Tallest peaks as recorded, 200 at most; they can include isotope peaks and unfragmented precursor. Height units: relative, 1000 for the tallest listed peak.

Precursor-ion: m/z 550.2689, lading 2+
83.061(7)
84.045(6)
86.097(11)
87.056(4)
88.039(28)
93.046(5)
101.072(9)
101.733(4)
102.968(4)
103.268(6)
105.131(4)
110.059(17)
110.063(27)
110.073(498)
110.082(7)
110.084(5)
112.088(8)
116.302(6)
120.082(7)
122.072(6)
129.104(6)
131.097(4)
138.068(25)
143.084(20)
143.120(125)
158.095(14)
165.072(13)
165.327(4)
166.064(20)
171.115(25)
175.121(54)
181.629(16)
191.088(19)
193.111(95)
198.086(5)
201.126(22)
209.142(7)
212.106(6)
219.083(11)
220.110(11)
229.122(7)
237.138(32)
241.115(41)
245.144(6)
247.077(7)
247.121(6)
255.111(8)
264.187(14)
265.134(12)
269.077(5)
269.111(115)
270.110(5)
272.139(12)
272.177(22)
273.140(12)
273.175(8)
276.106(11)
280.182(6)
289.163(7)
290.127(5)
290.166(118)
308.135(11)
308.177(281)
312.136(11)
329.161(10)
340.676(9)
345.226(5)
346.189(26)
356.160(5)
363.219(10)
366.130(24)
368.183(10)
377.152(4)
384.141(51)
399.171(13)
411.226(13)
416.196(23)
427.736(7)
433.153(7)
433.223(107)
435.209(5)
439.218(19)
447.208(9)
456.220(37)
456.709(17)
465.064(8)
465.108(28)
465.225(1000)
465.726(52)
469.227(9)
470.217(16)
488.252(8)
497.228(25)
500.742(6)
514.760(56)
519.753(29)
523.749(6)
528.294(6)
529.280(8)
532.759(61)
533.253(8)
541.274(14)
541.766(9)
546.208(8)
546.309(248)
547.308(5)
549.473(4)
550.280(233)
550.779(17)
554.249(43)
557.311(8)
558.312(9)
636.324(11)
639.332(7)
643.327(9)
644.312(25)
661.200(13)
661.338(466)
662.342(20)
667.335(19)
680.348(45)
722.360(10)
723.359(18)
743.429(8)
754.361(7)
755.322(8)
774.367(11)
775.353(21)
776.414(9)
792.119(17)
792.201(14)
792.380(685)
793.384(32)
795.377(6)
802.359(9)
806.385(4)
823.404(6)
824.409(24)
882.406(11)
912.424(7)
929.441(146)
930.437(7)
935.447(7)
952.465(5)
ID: AVHMDISGNR [almost certain]
PTMs: none
Mass error: -0.7 ppm
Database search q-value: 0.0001
Measured neutral mass: 1098.523 Da
Specificity: one end was not made by the enzyme
Order not fixed by the main ion series: G8-N9
Fragment matches: immonium L/I = 86.097; immonium N = 87.056; immonium H = 110.073; immonium R-NH3 = 112.088; a2 = 143.120; y1-NH3 = 158.095; b2 = 171.115; y1 = 175.121; int(IS) = 201.126; int(VH-CO) = 209.142; int(MD-CO) = 219.083; int(DI) = 229.122; int(VH) = 237.138; int(HM-CO) = 241.115; int(MD) = 247.077; int(HM) = 269.111; y2-NH3 = 272.139; a3 = 280.182; b3-H2O = 290.166; b3 = 308.177; y3-NH3 = 329.161; y3 = 346.189; int(VHM) = 368.183; int(HMD) = 384.141; a4 = 411.226; y4-NH3 = 416.196; y4 = 433.223; b4 = 439.218; y8-H2O++ = 456.220; y8-NH3++ = 456.709; y8++ = 465.225; y8++ M+1 = 465.726; int(HMDI) = 497.228; y9++ = 514.760; y5-H2O = 528.294; y5-NH3 = 529.280; p-H2O++ = 541.274; p-NH3++ = 541.766; y5 = 546.309; y5 M+1 = 547.308; p++ = 550.280; p++ M+1 = 550.779; b5 = 554.249; y6-H2O = 643.327; y6-NH3 = 644.312; y6 = 661.338; y6 M+1 = 662.342; b6 = 667.335; y7-H2O = 774.367; y7-NH3 = 775.353; y7 = 792.380; y7 M+1 = 793.384; y8 = 929.441; y8 M+1 = 930.437

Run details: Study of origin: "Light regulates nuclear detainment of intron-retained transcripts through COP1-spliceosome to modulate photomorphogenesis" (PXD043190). organism=Arabidopsis thaliana. The sample: genotype: DCS1 overexpression (YFP tag); treatment: immunoprecipitation bait DCS1 (YFP tag). Peptides were generated by digestion with trypsin. Instrument: Orbitrap Fusion, HCD.